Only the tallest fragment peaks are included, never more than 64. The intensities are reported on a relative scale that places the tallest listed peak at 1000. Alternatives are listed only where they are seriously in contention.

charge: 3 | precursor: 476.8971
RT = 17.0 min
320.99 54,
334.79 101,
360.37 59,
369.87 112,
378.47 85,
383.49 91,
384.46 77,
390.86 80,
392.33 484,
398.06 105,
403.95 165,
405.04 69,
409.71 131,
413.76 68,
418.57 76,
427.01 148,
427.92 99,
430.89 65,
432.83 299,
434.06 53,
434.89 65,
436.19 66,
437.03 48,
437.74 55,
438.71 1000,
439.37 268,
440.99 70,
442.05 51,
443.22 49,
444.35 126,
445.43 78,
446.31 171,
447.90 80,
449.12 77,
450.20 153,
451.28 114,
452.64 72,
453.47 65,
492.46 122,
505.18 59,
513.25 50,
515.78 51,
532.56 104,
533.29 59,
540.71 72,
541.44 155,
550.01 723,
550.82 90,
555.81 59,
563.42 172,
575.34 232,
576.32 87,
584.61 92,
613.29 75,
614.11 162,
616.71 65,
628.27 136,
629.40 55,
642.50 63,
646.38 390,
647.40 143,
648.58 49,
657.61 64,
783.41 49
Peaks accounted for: y3 360.37; y5 575.34; y9²⁺ 492.46; y10²⁺ 550.01; y11²⁺ 614.11; y12³⁺ 438.71; b4 446.31; b5 533.29; y7²⁺ or b7²⁺ 392.33; y6 or b6 646.38; y5 M+1 576.32
Suggested sequence: DSKDSLHANTANR
Probability correct: 0.99
Modified residues: none; Formula: C56H93N21O23; Error: -4.1 ppm; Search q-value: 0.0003; Neutral mass: 1427.669 Da; Order taken from the database: L6-A8, N9-T10, A11-R13

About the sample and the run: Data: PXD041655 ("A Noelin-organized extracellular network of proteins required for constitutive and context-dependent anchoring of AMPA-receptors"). Species in the dataset: Mus musculus and Rattus norvegicus. Experimental condition: method: Orbitrap Elite, nanoLC-MS/MS, CID top-10, positive; genotype: wild type; treatment: affinity purification with anti-GluA1-4 antibody mix. Digestion of the proteins employed trypsin. The experiment used CID for fragmentation. Fragment m/z values are accurate only to about 0.5.